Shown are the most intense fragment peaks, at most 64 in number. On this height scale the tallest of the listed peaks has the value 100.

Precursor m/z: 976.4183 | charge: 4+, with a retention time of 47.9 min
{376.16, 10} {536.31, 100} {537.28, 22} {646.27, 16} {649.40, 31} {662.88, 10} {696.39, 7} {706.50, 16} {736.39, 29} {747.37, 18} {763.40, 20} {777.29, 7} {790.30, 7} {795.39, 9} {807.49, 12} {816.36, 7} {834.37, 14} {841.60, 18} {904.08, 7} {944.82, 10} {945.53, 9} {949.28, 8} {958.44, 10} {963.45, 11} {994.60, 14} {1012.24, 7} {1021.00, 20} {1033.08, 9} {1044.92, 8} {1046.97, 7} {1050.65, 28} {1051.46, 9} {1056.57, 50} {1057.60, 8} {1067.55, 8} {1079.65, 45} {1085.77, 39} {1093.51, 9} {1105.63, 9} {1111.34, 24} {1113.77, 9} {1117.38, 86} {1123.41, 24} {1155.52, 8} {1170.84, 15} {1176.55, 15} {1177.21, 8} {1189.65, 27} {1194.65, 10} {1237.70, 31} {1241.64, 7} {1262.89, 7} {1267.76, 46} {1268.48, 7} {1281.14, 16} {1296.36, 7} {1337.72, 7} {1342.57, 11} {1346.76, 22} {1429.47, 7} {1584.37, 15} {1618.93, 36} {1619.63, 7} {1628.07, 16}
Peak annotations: 376.16 [y1 +K[TMT6plex]], 536.31 [y2 +C[Carbamidomethyl]], 649.40 [y3 +L], 736.39 [y4 +S], 807.49 [y5 +A], 1051.46 [y7 +ED], 763.40 [y11++], 841.60 [y13++ +GV], 963.45 [y15++ +DE], 1021.00 [y16++ +D], 1056.57 [y17++ +A], 1113.77 [y18++ +D], 1237.70 [y20++ +SC[Carbamidomethyl]], 1281.14 [y21++ +S], 646.27 [b4], 747.37 [b5 +T], 834.37 [b6 +S], 1241.64 [b9 +C[Carbamidomethyl]C[Carbamidomethyl]S], 1342.57 [b10 +T], 1429.47 [b11 +S], 1111.34 [b18++], 1189.65 [b20++ +GV], 1267.76 [b21++ +R], 1296.36 [b22++ +G], 1346.76 [b23++ +T], 1584.37 [b27++], 1628.07 [b28++ +S], 816.36 [b6-H2O], 1337.72 [b23-H2O++], 537.28 [y2 13C]
Putative IDs: {"[TMT6plex]-ESSITSC[Carbamidomethyl]C[Carbamidomethyl]STSSC[Carbamidomethyl]DADDEGVRGTC[Carbamidomethyl]EDASLC[Carbamidomethyl]K[TMT6plex]": "99%"}
Modified residues: a TMT 6/10/11-plex tag on the N-terminus, carbamidomethylation on C7, carbamidomethylation on C8, carbamidomethylation on C13, carbamidomethylation on C24, carbamidomethylation on C30 and a TMT 6/10/11-plex tag on K31
Monoisotopic mass: 3901.6422 Da
Precursor mass error: +0.5 ppm
Cleavages seen: 21 of 30
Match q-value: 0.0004
Precursor neutral mass: 3901.644 Da
Residues the ladder does not order: E1-I4, C7-S9, S12-C13, D17-E18, G19-V20, E25-D26

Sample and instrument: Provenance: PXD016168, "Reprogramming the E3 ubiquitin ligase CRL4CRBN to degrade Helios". The sample was taken from Homo sapiens. Proteins were digested with trypsin. Peptides were fragmented with CID and the spectra were recorded on Orbitrap Fusion Lumos. The fragment scans are low resolution (about ±0.5 m/z).